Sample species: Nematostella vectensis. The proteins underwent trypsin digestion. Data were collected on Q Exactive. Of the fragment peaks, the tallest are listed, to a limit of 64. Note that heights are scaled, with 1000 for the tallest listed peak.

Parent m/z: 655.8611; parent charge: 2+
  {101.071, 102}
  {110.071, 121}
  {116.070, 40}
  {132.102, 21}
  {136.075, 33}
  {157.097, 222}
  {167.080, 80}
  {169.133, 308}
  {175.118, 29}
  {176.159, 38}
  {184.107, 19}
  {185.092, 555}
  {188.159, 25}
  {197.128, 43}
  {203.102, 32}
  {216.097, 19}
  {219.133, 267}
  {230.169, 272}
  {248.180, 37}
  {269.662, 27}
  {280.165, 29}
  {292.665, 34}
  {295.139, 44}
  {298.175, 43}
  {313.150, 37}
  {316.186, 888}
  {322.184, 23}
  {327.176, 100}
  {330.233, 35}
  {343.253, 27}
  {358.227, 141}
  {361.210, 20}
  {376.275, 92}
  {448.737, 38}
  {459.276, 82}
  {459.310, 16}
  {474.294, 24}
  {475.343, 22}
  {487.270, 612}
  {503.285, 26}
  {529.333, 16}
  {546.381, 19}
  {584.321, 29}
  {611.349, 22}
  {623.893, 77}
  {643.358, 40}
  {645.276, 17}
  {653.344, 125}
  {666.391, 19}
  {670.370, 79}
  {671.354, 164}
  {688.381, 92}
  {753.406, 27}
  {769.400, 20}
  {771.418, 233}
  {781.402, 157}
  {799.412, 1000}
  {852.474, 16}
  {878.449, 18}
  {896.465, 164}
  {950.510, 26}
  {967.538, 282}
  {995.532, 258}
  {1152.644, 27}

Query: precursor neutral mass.
1309.708 Da, from (m/z − 1.00728) × 2.

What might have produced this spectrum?
[TMT6plex]-QEPSQPVPSL (confidence 0.99)

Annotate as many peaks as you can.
[(132.10, "y1"), (219.13, "y2"), (316.19, "y3"), (358.23, "b1"), (487.27, "b2"), (584.32, "b3"), (671.35, "b4"), (799.41, "b5"), (896.47, "b6"), (995.53, "b7"), (298.18, "y3-H2O"), (653.34, "b4-H2O"), (781.40, "b5-H2O"), (878.45, "b6-H2O"), (330.23, "a1"), (459.28, "a2"), (643.36, "a4"), (771.42, "a5"), (967.54, "a7"), (157.10, "int. PS-CO"), (167.08, "int. PS-H2O"), (169.13, "int. PV-CO"), (185.09, "int. PS"), (197.13, "int. PV"), (216.10, "int. SQ"), (295.14, "int. PSQ-H2O"), (313.15, "int. PSQ"), (101.07, "imm Q"), (230.17, "intact tag")]